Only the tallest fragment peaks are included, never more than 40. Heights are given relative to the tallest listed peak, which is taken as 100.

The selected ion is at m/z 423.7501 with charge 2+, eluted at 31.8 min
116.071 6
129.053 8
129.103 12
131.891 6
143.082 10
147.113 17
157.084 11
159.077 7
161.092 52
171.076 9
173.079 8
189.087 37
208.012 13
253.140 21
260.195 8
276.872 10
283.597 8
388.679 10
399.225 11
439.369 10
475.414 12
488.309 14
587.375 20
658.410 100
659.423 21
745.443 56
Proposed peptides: {"TSAVDLIK": "high"}
Modified residues: none; Calculated mass: 845.4858 Da; Source protein: Mitochondrial fission regulator 1 (MTFR1, Q15390); Protein positions: 205-212
Ions assigned:
116.071 6 unassigned
129.053 8 unassigned
129.103 12 y1-H2O
131.891 6 unassigned
143.082 10 unassigned
147.113 17 y1
157.084 11 unassigned
159.077 7 internal SA
161.092 52 a2
171.076 9 b2-H2O
173.079 8 unassigned
189.087 37 b2
208.012 13 unassigned
253.140 21 unassigned
260.195 8 y2
276.872 10 unassigned
283.597 8 unassigned
388.679 10 unassigned
399.225 11 internal AVDL
439.369 10 unassigned
475.414 12 unassigned
488.309 14 y4
587.375 20 y5
658.410 100 y6
659.423 21 unassigned
745.443 56 y7

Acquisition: Taxonomy: Homo sapiens. Fragmentation | HCD.